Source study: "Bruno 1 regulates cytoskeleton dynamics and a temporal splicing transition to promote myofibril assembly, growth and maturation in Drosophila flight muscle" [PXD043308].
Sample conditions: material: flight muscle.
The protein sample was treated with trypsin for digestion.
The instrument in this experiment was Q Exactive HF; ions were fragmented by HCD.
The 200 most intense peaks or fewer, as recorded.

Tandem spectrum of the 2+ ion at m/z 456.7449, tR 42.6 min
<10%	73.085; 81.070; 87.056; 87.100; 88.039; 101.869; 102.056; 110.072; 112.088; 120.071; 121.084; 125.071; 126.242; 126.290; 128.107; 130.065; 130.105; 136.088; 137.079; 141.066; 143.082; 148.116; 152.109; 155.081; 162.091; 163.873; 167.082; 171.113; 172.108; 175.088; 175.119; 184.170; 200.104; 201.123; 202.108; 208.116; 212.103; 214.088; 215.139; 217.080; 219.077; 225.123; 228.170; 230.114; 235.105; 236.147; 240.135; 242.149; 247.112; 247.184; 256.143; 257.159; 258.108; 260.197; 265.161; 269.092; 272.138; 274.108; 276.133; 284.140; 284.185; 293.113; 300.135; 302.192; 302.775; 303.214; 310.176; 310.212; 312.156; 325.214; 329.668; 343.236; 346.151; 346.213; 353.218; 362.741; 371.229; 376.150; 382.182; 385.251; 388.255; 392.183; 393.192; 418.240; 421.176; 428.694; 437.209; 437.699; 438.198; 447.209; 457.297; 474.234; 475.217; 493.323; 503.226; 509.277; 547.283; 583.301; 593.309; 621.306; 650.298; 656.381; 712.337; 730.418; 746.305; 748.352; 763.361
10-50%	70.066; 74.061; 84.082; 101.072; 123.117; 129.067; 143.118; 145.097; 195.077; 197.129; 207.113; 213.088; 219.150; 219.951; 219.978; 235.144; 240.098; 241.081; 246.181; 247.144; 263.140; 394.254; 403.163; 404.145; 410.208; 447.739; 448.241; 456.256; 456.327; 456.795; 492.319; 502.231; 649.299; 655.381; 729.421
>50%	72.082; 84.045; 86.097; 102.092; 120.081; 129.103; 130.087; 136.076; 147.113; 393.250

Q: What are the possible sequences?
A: QEYVFVK [99%]

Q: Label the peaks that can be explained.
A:
  72.082 immonium V
  73.085 immonium V 13C
  84.045 immonium E-H2O
  84.082 immonium K-NH3
  101.072 a1
  102.056 immonium E
  120.081 immonium F
  121.084 immonium F 13C
  129.103 y1-H2O
  130.087 y1-NH3
  130.105 y1-H2O 13C
  136.076 immonium Y
  137.079 immonium Y 13C
  147.113 y1
  148.116 y1 13C
  219.150 internal VF-CO
  228.170 y2-H2O
  230.114 a2
  235.144 internal YV-CO
  236.147 internal YV-CO 13C
  240.098 b2-H2O
  241.081 b2-NH3
  246.181 y2
  247.144 internal VF
  247.184 y2 13C
  258.108 b2
  263.140 internal YV
  293.113 internal EY
  346.213 internal VFV
  392.183 internal EYV
  393.250 y3
  394.254 y3 13C
  403.163 b3-H2O
  404.145 b3-NH3
  410.208 internal YVF
  421.176 b3
  447.739 parent-H2O++
  448.241 parent-H2O++ 13C
  492.319 y4
  493.323 y4 13C
  502.231 b4-H2O
  509.277 internal YVFV
  649.299 b5-H2O
  650.298 b5-H2O 13C
  655.381 y5
  656.381 y5 13C

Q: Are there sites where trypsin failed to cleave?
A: Zero.

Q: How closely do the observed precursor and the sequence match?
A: The m/z calculates to 456.7449, so the error is 0.0 ppm.